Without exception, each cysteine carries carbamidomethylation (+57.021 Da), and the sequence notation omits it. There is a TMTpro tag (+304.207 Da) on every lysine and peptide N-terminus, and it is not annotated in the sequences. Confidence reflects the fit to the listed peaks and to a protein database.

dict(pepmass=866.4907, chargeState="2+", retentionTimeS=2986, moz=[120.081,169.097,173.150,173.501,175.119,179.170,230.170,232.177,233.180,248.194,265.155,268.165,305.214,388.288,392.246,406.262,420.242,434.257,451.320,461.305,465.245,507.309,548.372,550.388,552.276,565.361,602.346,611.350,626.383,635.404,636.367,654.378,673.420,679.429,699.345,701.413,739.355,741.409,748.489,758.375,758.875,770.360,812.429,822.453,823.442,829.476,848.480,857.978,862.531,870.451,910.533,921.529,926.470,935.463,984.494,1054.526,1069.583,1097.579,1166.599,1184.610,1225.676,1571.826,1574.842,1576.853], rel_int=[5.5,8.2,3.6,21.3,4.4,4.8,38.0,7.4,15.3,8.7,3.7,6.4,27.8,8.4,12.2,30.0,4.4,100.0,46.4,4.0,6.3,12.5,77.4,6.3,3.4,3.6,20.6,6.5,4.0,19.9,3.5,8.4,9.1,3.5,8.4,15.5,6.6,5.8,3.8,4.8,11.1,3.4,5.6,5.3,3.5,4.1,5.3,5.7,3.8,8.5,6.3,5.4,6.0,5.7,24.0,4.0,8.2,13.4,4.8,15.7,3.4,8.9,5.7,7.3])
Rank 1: TTFSENLSPK (confidence 99%)
Modifications: only the fixed ones
Formula: C65[13C]14H128N14[15N]4O24
Intensity explained: 43%
Cleavages seen: 9 of 9
Source protein: Bridge-like lipid transfer protein family member 1 (Bltp1, F1LVK0)
Residues: 1674-1683
Taxon: Rattus norvegicus
Explained peaks: [(120.081, "Imm-F"), (305.214, "whole tag"), (406.262, "b1"), (451.320, "y1"), (507.309, "b2"), (548.372, "y2"), (626.383, "a3"), (635.404, "y3"), (636.367, "b3-H2O"), (654.378, "b3"), (741.409, "b4"), (748.489, "y4"), (857.978, "p-NH3 2+"), (862.531, "y5"), (870.451, "b5"), (984.494, "b6"), (1069.583, "a7"), (1097.579, "b7"), (1166.599, "b8-H2O"), (1184.610, "b8"), (1225.676, "y8")]

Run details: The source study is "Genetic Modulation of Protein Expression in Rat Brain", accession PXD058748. Sample species: Rattus norvegicus. Recorded for this sample: material: whole brain. Proteolysis was carried out with trypsin. How were the spectra acquired? On Orbitrap Fusion, using HCD.